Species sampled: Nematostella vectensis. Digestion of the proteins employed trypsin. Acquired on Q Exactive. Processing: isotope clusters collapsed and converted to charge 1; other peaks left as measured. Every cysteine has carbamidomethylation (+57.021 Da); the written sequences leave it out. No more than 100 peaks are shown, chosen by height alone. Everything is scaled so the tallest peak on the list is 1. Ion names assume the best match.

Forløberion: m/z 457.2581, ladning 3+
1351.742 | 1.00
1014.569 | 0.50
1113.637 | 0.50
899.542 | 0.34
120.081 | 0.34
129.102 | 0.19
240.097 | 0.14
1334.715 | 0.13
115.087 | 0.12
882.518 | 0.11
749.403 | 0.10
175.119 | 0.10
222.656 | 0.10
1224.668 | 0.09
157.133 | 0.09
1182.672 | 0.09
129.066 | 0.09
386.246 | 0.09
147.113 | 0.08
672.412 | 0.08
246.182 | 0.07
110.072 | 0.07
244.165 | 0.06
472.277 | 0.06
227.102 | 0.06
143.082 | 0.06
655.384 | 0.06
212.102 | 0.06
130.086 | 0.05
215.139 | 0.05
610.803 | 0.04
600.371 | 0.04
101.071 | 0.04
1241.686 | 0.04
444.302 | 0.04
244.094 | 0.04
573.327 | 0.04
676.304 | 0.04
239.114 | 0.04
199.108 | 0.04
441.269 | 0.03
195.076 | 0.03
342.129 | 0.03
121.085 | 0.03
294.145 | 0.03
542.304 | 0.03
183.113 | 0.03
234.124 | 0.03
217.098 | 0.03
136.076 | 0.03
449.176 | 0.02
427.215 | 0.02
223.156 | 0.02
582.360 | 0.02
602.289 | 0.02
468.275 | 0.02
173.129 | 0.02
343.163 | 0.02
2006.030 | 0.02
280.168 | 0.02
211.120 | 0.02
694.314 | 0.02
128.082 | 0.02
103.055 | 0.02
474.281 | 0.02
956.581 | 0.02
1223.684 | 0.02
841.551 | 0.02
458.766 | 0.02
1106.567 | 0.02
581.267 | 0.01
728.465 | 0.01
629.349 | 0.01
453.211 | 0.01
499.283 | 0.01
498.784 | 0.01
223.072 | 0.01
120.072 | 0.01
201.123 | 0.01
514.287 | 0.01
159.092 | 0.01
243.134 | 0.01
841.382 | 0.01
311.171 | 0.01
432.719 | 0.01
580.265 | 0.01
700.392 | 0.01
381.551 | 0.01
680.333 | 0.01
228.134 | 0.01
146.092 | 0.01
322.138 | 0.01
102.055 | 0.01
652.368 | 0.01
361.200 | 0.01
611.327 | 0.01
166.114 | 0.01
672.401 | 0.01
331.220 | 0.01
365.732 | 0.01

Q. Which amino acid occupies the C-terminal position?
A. That is arginine (R).

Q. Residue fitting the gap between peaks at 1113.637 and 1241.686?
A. Gap: 128.049 | Match: glutamine (Q) | Residue mass: 128.059

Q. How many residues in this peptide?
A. 11 residues long.

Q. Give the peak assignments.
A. 1014.569 [y8] | 1113.637 [y9] | 899.542 [y7] | 240.097 [b2-NH3] | 882.518 [y7-NH3] | 175.119 [y1] | 222.656 [y3++] | 1224.668 [y10-NH3] | 386.246 [y6++] | 672.412 [y5] | 655.384 [y5-NH3] | 101.071 [a1] | 1241.686 [y10] | 444.302 [y3] | 239.114 [b2-H2O] | 441.269 [y7-H2O++] | 542.304 [y4-NH3] | 223.156 [y3++ isotope] | 343.163 [int(QVD)] | 280.168 [y4++] | 1223.684 [y10-H2O] | 581.267 [b5-H2O] | 453.211 [b4-H2O] | 499.283 [y8-H2O++ isotope] | 498.784 [y8-H2O++] | 680.333 [b6-H2O]

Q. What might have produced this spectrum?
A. QQVDQVLDRLR
How sure: confident, 99%

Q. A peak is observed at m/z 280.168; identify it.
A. The peak at m/z 280.168 is assigned to y4++, which represents the last 4 residues (DRLR), charge 2+.

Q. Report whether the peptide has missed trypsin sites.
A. 1: after R9.